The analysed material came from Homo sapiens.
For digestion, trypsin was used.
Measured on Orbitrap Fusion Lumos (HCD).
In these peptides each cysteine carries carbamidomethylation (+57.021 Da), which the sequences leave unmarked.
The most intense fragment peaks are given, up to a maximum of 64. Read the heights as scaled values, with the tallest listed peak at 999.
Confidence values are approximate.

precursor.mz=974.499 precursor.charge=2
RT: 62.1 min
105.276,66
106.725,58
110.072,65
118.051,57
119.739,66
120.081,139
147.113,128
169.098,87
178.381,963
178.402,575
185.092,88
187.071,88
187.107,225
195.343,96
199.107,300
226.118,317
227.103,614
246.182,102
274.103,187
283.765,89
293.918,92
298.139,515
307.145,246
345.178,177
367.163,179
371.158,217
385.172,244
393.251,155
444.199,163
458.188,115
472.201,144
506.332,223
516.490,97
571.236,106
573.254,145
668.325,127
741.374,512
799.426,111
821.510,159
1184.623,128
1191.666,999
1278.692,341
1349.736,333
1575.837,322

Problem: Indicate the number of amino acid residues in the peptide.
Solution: The peptide is 19 residues long.

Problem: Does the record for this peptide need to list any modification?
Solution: No modifications to list.

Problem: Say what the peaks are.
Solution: y_1 +K at 147.113 | y_2 +V at 246.182 | y_3 +F at 393.251 | y_4 +L at 506.332 | y_7 +TTI at 821.510 | y_11 at 1191.666 | y_12 +S at 1278.692 | y_13 +A at 1349.736 | y_15 +PE at 1575.837 | b_2 +VS at 187.107 | b_2-H2O at 169.098 | b_3-H2O at 226.118 | int. SGE at 274.103 | int. PEA at 298.139 | int. SGEP at 371.158 | int. PEAS at 385.172 | int. PSADT at 472.201 | int. PSADTT at 573.254 | immonium F at 120.081

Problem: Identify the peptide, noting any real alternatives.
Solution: VSGEPEASPSADTTILFVK - 0.99

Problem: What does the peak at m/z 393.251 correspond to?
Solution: m/z 393.251 is identified as y_3, representing the last 3 residues (FVK), charge 1+.

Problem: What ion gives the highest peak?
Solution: Assignment for m/z 1191.666: y_11, i.e. the last 11 residues (PSADTTILFVK), charge 1+.

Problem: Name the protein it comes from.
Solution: Translocon-associated protein subunit alpha (SSR1, P43307), residues 73 to 91.

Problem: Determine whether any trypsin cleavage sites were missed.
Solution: No, none.